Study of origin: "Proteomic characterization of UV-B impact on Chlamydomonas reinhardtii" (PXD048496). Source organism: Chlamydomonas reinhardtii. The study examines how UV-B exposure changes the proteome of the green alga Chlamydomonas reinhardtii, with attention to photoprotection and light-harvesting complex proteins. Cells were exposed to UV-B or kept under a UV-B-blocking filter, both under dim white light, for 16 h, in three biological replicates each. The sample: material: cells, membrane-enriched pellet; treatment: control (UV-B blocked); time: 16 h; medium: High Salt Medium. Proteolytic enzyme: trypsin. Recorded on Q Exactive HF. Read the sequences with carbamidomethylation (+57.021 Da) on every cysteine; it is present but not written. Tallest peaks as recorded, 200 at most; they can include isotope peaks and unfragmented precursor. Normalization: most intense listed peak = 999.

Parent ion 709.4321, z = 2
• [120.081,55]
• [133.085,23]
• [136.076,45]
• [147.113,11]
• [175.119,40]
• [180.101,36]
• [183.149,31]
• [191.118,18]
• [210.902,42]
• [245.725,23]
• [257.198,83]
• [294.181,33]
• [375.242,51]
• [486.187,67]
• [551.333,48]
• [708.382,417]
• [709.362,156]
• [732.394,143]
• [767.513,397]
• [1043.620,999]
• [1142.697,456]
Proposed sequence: FKVFEPILVIGR - 90%
Mods: none; Molecular formula: C70H112N16O15; Monoisotopic mass: 1416.8493 Da; Source protein: Small ribosomal subunit protein uS9c (CHLRE_13g573351v5, A8HSU7); Residues the ladder does not order: F1-K2, F4-E5, P6-G11
Matched peaks: y9 at 1043.62 | y10 at 1142.70 | y7 at 767.51 | imm(F) at 120.08 | b3 at 375.24 | y1 at 175.12